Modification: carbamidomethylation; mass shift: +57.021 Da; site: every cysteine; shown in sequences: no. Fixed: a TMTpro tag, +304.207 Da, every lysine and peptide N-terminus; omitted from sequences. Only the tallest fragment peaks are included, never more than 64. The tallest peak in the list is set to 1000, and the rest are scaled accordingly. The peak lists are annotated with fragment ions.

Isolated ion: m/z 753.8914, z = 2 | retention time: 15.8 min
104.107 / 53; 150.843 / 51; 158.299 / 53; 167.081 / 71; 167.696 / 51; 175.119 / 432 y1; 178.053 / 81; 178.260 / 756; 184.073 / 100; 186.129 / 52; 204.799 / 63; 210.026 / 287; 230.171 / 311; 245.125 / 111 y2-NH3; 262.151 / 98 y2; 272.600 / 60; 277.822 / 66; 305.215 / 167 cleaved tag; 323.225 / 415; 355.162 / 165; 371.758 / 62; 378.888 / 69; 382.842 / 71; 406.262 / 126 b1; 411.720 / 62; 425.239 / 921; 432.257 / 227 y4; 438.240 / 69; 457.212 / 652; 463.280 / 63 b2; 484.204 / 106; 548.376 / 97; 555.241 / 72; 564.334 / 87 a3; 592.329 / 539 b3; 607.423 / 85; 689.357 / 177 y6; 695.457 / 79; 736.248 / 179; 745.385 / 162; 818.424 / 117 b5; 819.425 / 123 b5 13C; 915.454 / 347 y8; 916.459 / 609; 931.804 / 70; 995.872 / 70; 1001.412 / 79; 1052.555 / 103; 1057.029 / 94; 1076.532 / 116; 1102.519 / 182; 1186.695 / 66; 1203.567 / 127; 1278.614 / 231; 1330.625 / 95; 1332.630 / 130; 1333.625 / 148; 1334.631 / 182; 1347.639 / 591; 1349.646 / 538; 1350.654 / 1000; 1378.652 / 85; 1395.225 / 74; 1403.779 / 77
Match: TGEPEQEAVSR, 99%
Molecular formula: C56[13C]7H104N16[15N]2O24
Theoretical neutral mass: 1505.7646 Da
Precursor error: +2.4 ppm
Matched intensity: 21%
Bonds covered: 7 of 10
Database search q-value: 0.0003
Source protein: Drebrin-like protein (Dbnl, Q62418)
Position in protein: 240-250
Observed mass: 1505.768 Da
Order not shown by the fragments: P4-E5, Q6-E7, A8-V9

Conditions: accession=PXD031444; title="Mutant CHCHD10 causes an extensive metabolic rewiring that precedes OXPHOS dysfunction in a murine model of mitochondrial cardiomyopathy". The sample originates from Mus musculus. Recorded for this sample: material: heart. Cleavage enzyme: trypsin. These are HCD spectra acquired on Orbitrap Fusion Lumos.